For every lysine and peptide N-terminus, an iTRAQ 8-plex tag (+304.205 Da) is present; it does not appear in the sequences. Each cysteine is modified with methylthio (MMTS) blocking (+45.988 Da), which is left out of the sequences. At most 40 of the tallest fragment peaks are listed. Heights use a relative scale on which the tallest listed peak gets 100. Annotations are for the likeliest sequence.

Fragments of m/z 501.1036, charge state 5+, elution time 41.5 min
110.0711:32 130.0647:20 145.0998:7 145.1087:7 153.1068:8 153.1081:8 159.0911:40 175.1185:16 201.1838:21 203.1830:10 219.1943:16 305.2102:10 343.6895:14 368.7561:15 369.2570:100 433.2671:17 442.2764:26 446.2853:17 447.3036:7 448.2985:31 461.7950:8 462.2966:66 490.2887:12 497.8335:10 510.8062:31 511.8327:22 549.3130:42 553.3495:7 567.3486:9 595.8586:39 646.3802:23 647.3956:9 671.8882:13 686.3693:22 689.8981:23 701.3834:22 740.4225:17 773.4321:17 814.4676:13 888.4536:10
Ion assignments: y1 175.1185 | y5 2+ 446.2853 | y6 2+ 510.8062 | y7 2+ 567.3486 | y8 2+ 595.8586 | y9 2+ 646.3802 | y10 2+ 689.8981 | y11 2+ 740.4225 | b1 2+ 369.2570 | b2 2+ 462.2966 | b3 2+ 511.8327 | b4-H2O 2+ 553.3495 | b6-H2O 2+ 647.3956 | immonium W 159.0911 | whole tag 305.2102
Likeliest peptide: KWVTSTGIENIGKR
Estimated confidence: near certain, 99%
Could also be: none found
Chemical formula: C91[13C]21H189N30[15N]3O30; Calculated monoisotopic mass: 2500.4894 Da; Precursor mass error: -3.1 ppm; Bonds covered: 10 of 13; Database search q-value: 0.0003; Neutral mass: 2500.482 Da; Order not fixed by the main ion series: N10-K13
Likely interfering peptide: QGPNLHGLFGR (3+, m/z 500.62): b2 490.2887 | y5 549.3130 | y6 686.3693 | b4 701.3834 | b5 814.4676

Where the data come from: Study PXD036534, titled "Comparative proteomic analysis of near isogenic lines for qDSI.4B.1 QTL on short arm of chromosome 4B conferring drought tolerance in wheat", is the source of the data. Material from Triticum aestivum was analysed. Conditions of this sample: strain: near-isogenic line pair qDSI.4B.1-8; material: flag leaf; time: 7 days after anthesis; fraction: 8. The protease used was trypsin. The measurements were made on Q Exactive HF.